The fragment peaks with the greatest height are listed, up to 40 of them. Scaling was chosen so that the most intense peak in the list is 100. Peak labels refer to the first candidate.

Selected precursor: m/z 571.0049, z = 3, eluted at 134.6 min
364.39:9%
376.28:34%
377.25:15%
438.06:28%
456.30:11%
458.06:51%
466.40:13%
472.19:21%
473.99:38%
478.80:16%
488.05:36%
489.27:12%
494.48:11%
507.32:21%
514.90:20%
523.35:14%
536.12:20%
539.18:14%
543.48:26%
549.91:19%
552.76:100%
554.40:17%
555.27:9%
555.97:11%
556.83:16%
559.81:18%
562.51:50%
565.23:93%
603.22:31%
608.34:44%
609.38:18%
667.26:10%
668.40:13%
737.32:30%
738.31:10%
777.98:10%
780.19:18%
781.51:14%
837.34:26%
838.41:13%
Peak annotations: y1 = 376.28, y5²⁺ = 438.06, y6²⁺ = 466.40, b7²⁺ = 488.05, y2 = 507.32, b8-H2O²⁺ = 543.48, b8²⁺ = 552.76, b3 = 554.40, prec-H2O³⁺ = 565.23, b9²⁺ = 603.22, y3 = 608.34, y3 isotope = 609.38, b4 = 667.26, b10²⁺ = 668.40, y4 = 737.32, y4 isotope = 738.31, b6 = 837.34, b6 isotope = 838.41
Putative peptide: [TMT6plex]-LPNLLGHETMK[TMT6plex], probability 0.99
Modifications: a TMT 6/10/11-plex tag on the N-terminus and a TMT 6/10/11-plex tag on K11; Formula: C71[13C]8H133N17[15N]2O20S; Monoisotopic mass: 1709.9904 Da; Precursor mass error: +1.4 ppm; Matched intensity: 58%; Source protein: Secreted frizzled-related protein 2 (SFRP2, Q96HF1); Position in protein: 60-70; Species: Homo sapiens; Observed mass: 1709.993 Da

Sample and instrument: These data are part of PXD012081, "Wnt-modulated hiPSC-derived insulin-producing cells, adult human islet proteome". Biological source: Homo sapiens. The sample was digested using trypsin. MS2 spectra: CID, acquired on Orbitrap Fusion. Fragments were measured at unit resolution, so match them within 0.5 m/z.